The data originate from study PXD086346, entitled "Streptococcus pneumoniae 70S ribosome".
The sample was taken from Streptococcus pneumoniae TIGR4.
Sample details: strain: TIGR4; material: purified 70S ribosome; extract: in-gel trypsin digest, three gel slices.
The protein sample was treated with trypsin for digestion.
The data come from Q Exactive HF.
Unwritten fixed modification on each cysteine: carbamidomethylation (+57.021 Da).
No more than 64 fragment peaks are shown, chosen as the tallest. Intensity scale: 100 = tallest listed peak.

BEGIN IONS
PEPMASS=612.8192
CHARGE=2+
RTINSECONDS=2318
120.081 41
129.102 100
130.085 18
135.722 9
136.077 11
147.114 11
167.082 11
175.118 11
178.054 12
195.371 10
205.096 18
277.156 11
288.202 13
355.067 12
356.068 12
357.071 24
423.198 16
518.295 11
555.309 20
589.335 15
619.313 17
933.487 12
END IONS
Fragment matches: 129.102 y1-H2O, 130.085 y1-NH3, 136.077 immonium Y, 147.114 y1, 423.198 y3, 619.313 y5, 933.487 y8
Candidates, best first:
1) KYLSNPVM(+15.99)EK - 0.90
PTMs: oxidation on M8 | Monoisotopic mass: 1223.6220 Da | Mass error: +1.5 ppm | Intensity explained: 45% | Bonds covered: 4 of 9 | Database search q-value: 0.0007 | From protein: DEAD-box ATP-dependent RNA helicase CshB (cshB, A0A0H2UPE7) | Neutral mass: 1223.624 Da | Stretches of unproven order: K1-Y2, L3-N5, P6-V7, M8-E9